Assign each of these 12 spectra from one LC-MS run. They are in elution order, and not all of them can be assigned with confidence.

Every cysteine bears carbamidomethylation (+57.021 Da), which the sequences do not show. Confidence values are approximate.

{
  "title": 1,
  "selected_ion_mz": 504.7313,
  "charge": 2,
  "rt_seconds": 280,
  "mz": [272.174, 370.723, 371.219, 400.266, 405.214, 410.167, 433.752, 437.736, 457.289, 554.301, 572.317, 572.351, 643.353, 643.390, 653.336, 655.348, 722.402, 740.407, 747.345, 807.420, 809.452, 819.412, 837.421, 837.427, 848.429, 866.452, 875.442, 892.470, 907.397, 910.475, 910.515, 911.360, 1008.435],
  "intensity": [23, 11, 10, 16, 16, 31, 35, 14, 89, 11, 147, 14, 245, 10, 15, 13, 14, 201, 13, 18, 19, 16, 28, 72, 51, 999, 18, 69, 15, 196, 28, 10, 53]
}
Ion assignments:
y2 +PR	272.174
y3 +K	400.266
y4 +G	457.289
y5 +D	572.317
y6 +A	643.353
y7 +P	740.407
y8 +S(+79.97)	907.397
y5-H2O	554.301
y7-H2O	722.402
y8-H3PO4++	405.214
Rank 1: TS(+79.97)PADGKPR
Estimated confidence: near certain
Protein: Ankyrin-3 (ANK3, Q12955)
Protein's organism: Homo sapiens

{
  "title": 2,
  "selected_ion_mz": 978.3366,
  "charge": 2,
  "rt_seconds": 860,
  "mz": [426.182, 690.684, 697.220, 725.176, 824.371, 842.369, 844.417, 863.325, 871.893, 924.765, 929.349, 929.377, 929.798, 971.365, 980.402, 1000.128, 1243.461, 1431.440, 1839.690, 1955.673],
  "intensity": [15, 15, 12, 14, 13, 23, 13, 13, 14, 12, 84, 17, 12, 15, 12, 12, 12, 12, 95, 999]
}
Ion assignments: none made
Rank 1: not identified

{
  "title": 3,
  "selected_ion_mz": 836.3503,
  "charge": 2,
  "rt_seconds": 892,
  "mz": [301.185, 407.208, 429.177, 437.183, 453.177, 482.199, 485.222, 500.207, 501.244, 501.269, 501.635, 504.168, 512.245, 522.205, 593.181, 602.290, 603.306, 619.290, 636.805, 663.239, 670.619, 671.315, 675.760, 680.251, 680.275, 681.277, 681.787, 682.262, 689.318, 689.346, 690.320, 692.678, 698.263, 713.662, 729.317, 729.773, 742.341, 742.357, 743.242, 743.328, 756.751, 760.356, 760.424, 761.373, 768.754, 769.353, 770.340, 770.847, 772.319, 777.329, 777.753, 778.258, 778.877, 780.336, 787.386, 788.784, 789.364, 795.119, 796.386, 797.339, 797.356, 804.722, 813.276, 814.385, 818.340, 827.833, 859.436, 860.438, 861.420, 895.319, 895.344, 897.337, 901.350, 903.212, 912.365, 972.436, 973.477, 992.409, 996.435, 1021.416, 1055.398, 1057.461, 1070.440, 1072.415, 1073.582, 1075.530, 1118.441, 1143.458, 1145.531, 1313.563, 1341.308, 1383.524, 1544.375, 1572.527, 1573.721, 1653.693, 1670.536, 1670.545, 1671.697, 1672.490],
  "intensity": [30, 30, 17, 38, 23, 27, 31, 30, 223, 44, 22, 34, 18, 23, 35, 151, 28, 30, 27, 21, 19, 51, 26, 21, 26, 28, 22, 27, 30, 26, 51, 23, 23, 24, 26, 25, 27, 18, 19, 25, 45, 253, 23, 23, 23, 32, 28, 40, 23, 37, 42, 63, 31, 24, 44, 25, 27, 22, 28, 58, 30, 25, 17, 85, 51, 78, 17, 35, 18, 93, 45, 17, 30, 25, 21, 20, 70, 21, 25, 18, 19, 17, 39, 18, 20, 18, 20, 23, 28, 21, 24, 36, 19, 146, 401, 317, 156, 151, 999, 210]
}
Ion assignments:
y4	501.244
y5 +T	602.290
y6 +S	689.318
y7 +A	760.356
y8 +V	859.436
y9 +N	973.477
y15++	772.319
b8	813.276
b14	1383.524
y6-H2O	671.315
y7-H2O	742.341
y7-NH3	743.328
b5-H3PO4	429.177
b6-H3PO4	500.207
b9-NH3	895.319
b11-H3PO4	972.436
precursor-NH3++	827.833
precursor	1671.697
Rank 1: QSSGS(+79.97)ATNVASTPDNR
Estimated confidence: toss-up
Lower-ranked matches: QSSGSAT(+79.97)NVASTPDNR (long shot); QSS(+79.97)GSATNVASTPDNR (long shot); QS(+79.97)SGSATNVASTPDNR (long shot)
Protein: CLIP-associating protein 1 (CLASP1, Q7Z460)
Protein's organism: Homo sapiens

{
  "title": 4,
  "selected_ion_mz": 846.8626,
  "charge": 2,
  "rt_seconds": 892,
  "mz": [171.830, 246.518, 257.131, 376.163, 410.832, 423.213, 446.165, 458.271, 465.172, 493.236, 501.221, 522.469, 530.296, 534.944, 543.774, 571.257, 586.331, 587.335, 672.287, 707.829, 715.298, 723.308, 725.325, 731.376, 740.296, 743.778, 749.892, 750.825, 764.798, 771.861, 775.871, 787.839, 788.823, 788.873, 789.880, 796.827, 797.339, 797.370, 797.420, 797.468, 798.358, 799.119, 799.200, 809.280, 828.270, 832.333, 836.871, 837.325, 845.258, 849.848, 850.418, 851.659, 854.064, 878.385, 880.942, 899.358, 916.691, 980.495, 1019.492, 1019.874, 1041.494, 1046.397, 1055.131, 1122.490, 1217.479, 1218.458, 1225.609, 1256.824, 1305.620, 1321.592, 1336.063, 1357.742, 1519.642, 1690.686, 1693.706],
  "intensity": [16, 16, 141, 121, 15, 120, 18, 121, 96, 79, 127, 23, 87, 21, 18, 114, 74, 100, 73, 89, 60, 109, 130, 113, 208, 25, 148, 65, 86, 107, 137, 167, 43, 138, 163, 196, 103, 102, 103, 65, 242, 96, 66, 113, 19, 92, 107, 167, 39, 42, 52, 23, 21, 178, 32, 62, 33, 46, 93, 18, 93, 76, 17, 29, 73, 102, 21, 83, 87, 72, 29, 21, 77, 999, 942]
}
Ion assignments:
y4	458.271
y5 +Q	586.331
y7 +PN	797.420
y10 +TS(+79.97)G	1122.490
y12 +QA	1321.592
y13++ +Q	725.325
b5	571.257
b6 +T	672.287
b11-H2O	1217.479
b11-NH3	1218.458
Rank 1: ENQQATS(+79.97)GPNQPSVR
Estimated confidence: toss-up
Lower-ranked matches: ENQQAT(+79.97)SGPNQPSVR (long shot)
Protein: Y-box-binding protein 3 (YBX3, P16989)
Protein's organism: Homo sapiens

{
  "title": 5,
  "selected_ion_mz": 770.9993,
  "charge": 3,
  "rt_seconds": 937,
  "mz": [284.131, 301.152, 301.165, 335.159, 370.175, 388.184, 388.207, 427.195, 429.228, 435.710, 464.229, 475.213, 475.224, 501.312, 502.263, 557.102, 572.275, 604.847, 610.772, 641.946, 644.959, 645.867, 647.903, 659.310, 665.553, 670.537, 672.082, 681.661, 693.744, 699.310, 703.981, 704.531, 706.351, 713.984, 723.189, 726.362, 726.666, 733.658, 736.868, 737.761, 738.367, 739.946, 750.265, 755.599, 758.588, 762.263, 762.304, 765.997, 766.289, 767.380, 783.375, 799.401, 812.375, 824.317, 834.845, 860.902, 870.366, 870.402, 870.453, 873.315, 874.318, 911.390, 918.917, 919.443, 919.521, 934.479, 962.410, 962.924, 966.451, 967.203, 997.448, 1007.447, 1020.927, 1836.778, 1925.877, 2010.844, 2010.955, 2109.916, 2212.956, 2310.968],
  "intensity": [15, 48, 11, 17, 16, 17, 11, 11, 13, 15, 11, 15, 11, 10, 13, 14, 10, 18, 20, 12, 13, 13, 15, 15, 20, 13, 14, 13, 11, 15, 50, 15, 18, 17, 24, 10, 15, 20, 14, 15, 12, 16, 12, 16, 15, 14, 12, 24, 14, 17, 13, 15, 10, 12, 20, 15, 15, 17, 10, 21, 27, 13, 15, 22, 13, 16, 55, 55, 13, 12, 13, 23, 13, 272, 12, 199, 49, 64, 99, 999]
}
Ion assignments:
y4	501.312
y6 +TT(+79.97)	783.375
y7 +S	870.402
y7++	435.710
y15++	834.845
y16++ +A	870.366
y17 +P	1836.778
y18++ +S	962.410
y19 +S	2010.844
y20 +V	2109.916
b3 +SNV	301.152
b4 +S	388.184
b5 +S	475.213
b6 +P	572.275
b8 +AT(+79.97)	824.317
y7-NH3++	427.195
b4-H2O	370.175
Rank 1: SNVSSPAT(+79.97)PTASSSSSTT(+79.97)PTRK
Estimated confidence: toss-up
Lower-ranked matches: SNVSSPAT(+79.97)PTASSSSST(+79.97)TPTRK (long shot); SNVSSPATPTAS(+79.97)SSSSTT(+79.97)PTRK (long shot)

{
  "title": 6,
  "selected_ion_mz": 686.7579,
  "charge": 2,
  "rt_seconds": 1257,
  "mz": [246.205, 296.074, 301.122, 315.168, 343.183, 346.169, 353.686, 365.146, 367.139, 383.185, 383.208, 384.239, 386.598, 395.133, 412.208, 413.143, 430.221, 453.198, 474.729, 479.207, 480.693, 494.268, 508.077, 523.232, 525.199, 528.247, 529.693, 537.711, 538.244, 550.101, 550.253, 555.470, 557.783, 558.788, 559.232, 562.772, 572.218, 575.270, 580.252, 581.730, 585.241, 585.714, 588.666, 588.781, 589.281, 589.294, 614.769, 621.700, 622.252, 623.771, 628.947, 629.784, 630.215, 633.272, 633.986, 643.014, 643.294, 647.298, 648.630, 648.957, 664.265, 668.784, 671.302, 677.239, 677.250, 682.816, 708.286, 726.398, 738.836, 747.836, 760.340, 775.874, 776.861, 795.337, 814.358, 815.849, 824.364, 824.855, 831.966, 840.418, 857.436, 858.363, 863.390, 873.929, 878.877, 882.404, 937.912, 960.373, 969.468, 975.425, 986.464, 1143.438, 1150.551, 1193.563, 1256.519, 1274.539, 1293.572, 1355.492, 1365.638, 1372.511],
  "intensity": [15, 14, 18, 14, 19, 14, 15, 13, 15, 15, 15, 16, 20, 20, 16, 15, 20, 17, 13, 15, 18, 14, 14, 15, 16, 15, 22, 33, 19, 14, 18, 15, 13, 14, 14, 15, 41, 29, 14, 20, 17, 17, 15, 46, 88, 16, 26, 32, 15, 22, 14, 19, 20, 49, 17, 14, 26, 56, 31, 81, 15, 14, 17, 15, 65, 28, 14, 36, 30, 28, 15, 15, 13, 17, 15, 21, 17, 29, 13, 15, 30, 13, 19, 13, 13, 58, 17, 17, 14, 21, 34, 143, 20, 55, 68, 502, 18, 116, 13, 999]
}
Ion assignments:
y3 +NS(+79.97)I	413.143
b2 +WR	343.183
b3 +S	430.221
b7	960.373
b7++	480.693
b8++ +N	537.711
y3-H3PO4	315.168
y3-H2O	395.133
b3-H2O	412.208
b5-NH3	677.239
b9-H3PO4	1143.438
b9-H3PO4++	572.218
precursor	1372.511
Rank 1: WRSPS(+79.97)HENS(+79.97)I
Estimated confidence: toss-up
Lower-ranked matches: WRS(+79.97)PSHENS(+79.97)I (toss-up)
Protein: Telomere-associated protein RIF1 (RIF1, Q5UIP0)
Protein's organism: Homo sapiens

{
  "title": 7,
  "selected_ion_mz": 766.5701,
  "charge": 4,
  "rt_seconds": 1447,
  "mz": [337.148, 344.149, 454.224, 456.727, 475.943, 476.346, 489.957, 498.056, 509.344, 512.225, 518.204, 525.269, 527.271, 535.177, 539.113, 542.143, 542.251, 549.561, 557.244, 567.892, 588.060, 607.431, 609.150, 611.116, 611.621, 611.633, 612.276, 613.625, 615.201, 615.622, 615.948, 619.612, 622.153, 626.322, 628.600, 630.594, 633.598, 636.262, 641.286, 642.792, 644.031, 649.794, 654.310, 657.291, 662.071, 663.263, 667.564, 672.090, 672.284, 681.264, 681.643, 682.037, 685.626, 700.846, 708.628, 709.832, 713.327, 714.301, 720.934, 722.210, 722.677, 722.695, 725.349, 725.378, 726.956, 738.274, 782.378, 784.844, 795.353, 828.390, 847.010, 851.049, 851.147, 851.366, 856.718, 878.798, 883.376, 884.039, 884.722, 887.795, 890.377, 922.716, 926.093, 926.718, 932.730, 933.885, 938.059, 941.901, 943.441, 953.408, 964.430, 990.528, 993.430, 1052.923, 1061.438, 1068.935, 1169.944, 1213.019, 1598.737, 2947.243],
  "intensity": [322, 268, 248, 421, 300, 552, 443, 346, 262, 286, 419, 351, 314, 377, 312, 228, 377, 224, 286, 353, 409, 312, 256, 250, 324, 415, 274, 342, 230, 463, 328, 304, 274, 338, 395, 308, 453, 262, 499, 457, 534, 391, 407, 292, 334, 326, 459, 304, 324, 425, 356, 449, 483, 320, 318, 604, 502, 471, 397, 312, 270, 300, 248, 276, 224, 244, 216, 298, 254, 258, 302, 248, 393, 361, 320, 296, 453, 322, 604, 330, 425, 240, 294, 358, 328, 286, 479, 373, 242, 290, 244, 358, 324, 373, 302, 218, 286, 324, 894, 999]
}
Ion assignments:
y6	725.378
y9 +PPA	990.528
y13++	700.846
y17++	941.901
y23+++	847.010
b5	454.224
b6 +A	525.269
b7 +E	654.310
b8 +A	725.349
b23++	1169.944
y4-NH3	512.225
y15-H3PO4	1598.737
y18-H3PO4++	943.441
Rank 1: VAEPGAEATS(+79.97)STGEES(+79.97)GSEHPPAVPMHNK
Estimated confidence: long shot
Lower-ranked matches: VAEPGAEATSS(+79.97)TGEES(+79.97)GSEHPPAVPMHNK (long shot); VAEPGAEAT(+79.97)SSTGEES(+79.97)GSEHPPAVPMHNK (long shot)

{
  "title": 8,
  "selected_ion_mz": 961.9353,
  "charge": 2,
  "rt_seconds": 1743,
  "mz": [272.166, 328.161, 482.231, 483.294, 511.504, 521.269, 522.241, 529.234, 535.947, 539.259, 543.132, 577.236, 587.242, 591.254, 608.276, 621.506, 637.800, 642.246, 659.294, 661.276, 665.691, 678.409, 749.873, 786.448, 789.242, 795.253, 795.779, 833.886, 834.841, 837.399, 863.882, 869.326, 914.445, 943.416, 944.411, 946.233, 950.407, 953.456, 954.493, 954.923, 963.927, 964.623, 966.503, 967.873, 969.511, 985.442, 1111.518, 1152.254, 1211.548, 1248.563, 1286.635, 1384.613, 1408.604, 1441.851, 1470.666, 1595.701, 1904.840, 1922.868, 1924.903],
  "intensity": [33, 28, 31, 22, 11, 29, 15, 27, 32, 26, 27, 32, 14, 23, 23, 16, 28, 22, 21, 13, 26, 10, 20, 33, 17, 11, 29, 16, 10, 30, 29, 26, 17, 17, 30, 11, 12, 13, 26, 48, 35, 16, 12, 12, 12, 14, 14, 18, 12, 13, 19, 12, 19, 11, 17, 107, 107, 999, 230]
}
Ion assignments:
y14	1384.613
y17 +PGG	1595.701
y18++ +A	833.886
b4	328.161
b6 +PG	482.231
b7 +G	539.259
y14-H3PO4	1286.635
b8-H2O	608.276
precursor	1922.868
Rank 1: QAGAPGGSSGSGGS(+79.97)PELSALR
Estimated confidence: long shot
Lower-ranked matches: QAGAPGGS(+79.97)SGSGGSPELSALR (long shot); QAGAPGGSS(+79.97)GSGGSPELSALR (long shot); QAGAPGGSSGSGGSPELS(+79.97)ALR (long shot)

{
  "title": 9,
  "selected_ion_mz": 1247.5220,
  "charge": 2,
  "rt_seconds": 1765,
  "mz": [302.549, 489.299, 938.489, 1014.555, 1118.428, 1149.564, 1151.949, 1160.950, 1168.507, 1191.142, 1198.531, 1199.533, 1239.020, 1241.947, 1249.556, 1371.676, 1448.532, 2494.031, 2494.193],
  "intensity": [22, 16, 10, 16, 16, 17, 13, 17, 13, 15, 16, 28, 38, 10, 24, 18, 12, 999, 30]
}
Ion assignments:
y5	489.299
y13	1371.676
precursor-H3PO4++	1198.531
precursor-NH3++	1239.020
precursor	2494.031
Rank 1: TGSGS(+79.97)PFAGNS(+79.97)PAREGEQDAASLK
Estimated confidence: long shot
Lower-ranked matches: TGS(+79.97)GSPFAGNS(+79.97)PAREGEQDAASLK (long shot); T(+79.97)GSGSPFAGNS(+79.97)PAREGEQDAASLK (long shot); TGS(+79.97)GS(+79.97)PFAGNSPAREGEQDAASLK (long shot)

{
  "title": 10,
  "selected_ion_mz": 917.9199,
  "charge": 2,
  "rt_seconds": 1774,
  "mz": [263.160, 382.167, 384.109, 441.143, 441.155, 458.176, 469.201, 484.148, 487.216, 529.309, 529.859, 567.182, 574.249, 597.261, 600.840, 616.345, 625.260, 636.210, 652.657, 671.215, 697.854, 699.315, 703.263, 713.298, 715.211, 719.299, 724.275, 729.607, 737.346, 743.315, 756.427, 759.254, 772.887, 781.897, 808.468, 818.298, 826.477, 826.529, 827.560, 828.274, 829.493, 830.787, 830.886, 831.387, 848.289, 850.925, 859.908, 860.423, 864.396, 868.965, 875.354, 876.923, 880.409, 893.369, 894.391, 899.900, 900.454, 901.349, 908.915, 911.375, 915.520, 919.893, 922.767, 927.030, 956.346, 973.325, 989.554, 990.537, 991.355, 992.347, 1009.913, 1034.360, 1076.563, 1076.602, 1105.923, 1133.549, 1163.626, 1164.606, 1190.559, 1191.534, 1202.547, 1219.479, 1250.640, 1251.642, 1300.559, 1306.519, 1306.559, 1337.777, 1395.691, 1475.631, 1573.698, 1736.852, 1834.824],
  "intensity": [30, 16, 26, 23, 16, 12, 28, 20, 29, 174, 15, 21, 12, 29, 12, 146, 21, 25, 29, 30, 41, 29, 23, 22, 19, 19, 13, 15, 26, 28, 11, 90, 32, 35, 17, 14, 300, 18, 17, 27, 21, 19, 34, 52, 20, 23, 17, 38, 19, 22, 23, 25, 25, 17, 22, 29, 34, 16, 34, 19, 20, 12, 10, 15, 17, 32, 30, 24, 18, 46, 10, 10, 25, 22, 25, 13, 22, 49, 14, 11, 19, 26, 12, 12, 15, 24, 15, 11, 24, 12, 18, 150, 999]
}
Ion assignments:
y5	529.309
y6 +S	616.345
y8 +PI	826.477
y9 +Y	989.554
y10 +S	1076.563
y11 +S	1163.626
y12 +S	1250.640
y14++ +GS	697.854
y16++ +S(+79.97)V	830.886
b4	441.143
b8	759.254
b12	1219.479
b13 +S	1306.519
b16 +PAV	1573.698
y8-H2O	808.468
y16-H3PO4++	781.897
b6-H3PO4	487.216
b6-H2O	567.182
b7-H3PO4	574.249
b9-H2O	828.274
b10-H3PO4	911.375
b10-H2O	991.355
precursor-H2O++	908.915
precursor	1834.824
y16++ 13C	831.387
y12 13C	1251.642
Rank 1: SSS(+79.97)VGSSSSYPISPAVSR
Estimated confidence: likely
Lower-ranked matches: SSSVGS(+79.97)SSSYPISPAVSR (long shot); S(+79.97)SSVGSSSSYPISPAVSR (long shot); SS(+79.97)SVGSSSSYPISPAVSR (long shot)
Protein: Plectin (PLEC, Q15149)
Protein's organism: Homo sapiens

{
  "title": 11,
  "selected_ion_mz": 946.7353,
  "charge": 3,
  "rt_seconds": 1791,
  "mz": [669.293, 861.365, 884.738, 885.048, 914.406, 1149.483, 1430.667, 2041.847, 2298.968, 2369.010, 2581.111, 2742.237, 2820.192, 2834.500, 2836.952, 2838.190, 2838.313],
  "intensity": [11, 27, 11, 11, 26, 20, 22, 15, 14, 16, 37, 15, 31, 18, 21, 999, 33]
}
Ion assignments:
y12	1430.667
y17	2041.847
y20++ +GAQ	1149.483
y21 +A	2369.010
y23 +PD	2581.111
b8	669.293
precursor	2838.190
Rank 1: ADAPDAGAQS(+79.97)DSELPSYHQNDVSLDR
Estimated confidence: long shot
Lower-ranked matches: ADAPDAGAQSDS(+79.97)ELPSYHQNDVSLDR (long shot); ADAPDAGAQSDSELPSYHQNDVS(+79.97)LDR (long shot)

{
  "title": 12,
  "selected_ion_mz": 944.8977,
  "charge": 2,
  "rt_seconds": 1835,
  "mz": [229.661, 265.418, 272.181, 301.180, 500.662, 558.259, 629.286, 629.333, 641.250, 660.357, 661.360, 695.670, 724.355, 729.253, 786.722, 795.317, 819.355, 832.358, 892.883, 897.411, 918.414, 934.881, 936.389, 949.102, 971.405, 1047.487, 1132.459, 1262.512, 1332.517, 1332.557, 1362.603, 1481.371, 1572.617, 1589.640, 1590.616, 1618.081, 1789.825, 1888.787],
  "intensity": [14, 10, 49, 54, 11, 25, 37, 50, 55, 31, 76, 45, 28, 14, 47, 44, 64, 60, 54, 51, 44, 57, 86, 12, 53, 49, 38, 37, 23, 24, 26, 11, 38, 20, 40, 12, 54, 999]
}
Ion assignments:
y6	660.357
y9 +SGS(+79.97)	971.405
y15	1589.640
y15++	795.317
b4	558.259
b5 +A	629.286
y11-H3PO4	1047.487
y14-H3PO4	1362.603
y15-NH3	1572.617
a2	272.181
precursor-NH3++	936.389
precursor	1888.787
Rank 1: WLEEADSSSGS(+79.97)PTSIDK
Estimated confidence: likely
Lower-ranked matches: WLEEADSSS(+79.97)GSPTSIDK (long shot)
Protein: POU domain, class 3, transcription factor 2 (POU3F2, P20265)
Protein's organism: Homo sapiens

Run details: organism=Homo sapiens. Conditions of this sample: strain: HEK293T; material: cell lysate; extract: TiO2 phosphopeptide enrichment; genotype: GFP only (control). The digestion used trypsin.